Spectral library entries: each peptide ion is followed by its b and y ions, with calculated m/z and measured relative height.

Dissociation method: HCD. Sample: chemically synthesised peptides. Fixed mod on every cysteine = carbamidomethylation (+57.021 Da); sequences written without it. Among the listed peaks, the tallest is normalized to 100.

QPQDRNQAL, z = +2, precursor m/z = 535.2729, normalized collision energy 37
> 132.102 51 = y1+
> 203.139 22 = y2+
> 226.119 3 = b2+
> 301.174 3 = y5++
> 370.178 14 = b6++
> 434.207 6 = b7++
> 469.204 5 = b4+
> 469.726 77 = b8++
> 471.244 9 = y8++
> 601.342 25 = y5+
> 716.369 35 = y6+
> 739.348 28 = b6+
> 844.427 100 = y7+
> 941.480 19 = y8+

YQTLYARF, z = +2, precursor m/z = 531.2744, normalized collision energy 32
> 166.086 3 = y1+
> 292.129 22 = b2+
> 322.187 2 = y2+
> 393.177 4 = b3+
> 393.224 8 = y3+
> 556.288 24 = y4+
> 669.372 21 = y5+
> 770.420 100 = y6+
> 898.478 8 = y7+

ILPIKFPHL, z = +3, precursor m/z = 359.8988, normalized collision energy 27
> 132.102 2 = y1+
> 227.175 11 = b2+
> 269.161 18 = y2+
> 321.192 3 = y5++
> 324.228 2 = b3+
> 366.214 39 = y3+
> 377.734 4 = y6++
> 426.261 100 = y7++
> 473.797 1 = b8++
> 482.803 18 = y8++
> 513.282 13 = y4+
> 641.377 41 = y5+
> 754.461 18 = y6+
> 851.514 4 = y7+

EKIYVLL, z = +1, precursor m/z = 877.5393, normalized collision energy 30
> 245.186 38 = y2+
> 258.145 54 = b2+
> 371.229 100 = b3+
> 534.292 53 = b4+
> 633.361 79 = b5+
> 746.445 47 = b6+

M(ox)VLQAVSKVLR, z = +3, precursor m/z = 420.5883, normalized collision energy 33
> 175.119 25 = y1+
> 247.111 9 = b2+
> 258.187 4 = y4++
> 288.203 18 = y2+
> 301.703 16 = y5++
> 351.237 6 = y6++
> 360.195 7 = b3+
> 386.756 16 = y7++
> 387.271 55 = y3+
> 450.785 14 = y8++
> 488.254 2 = b4+
> 507.327 19 = y9++
> 515.366 24 = y4+
> 556.861 4 = y10++
> 559.291 4 = b5+
> 602.398 100 = y5+
> 701.467 32 = y6+
> 772.504 61 = y7+
> 900.562 14 = y8+